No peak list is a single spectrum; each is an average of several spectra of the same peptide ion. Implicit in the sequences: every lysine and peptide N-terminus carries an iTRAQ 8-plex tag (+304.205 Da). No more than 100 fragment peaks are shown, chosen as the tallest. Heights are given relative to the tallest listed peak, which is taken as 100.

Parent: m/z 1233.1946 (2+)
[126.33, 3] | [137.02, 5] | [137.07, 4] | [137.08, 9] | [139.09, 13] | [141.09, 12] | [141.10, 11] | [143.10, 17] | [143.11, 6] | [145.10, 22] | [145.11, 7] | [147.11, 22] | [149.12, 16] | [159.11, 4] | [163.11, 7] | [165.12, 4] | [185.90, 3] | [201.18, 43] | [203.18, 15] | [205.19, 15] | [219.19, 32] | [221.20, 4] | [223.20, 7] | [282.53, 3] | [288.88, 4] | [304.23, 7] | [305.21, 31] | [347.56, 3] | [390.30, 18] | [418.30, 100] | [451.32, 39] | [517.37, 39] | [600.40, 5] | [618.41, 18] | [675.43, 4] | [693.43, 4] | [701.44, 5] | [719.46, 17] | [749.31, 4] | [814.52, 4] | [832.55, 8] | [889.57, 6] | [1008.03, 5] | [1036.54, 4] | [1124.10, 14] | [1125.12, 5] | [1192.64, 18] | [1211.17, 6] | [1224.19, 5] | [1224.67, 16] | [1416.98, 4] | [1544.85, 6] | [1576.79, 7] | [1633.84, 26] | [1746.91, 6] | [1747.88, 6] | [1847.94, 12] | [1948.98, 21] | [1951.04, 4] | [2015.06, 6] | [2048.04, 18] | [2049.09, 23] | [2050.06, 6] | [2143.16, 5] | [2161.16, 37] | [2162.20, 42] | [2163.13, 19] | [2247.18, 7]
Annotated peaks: cleaved tag (305.21), a1 (390.30), b1 (418.30), y1 (451.32), b2 (517.37), b3-H2O (600.40), b3 (618.41), y3-H2O (675.43), y3 (693.43), b4-H2O (701.44), b4 (719.46), b5-H2O (814.52), b5 (832.55), b6 (889.57), b16++ (1008.03), y6 (1036.54), y7 (1192.64), p-H2O++ (1224.19), p-NH3++ (1224.67), b12 (1544.85), y11 (1576.79), y12 (1633.84), y13 (1746.91), y14 (1847.94), y15 (1948.98), b16 (2015.06), y16 (2048.04)
Sequence: IVTTLGPATDRDNNLEK
Assignment confidence: 0.99
Mods: only the fixed ones
Intensity explained: 48%
Bonds covered: 11 of 16
Protein: Pyruvate kinase II (pykA, P21599)
Protein's organism: Escherichia coli

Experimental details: The origin of the sample is Escherichia coli. The spectra were recorded with HCD fragmentation.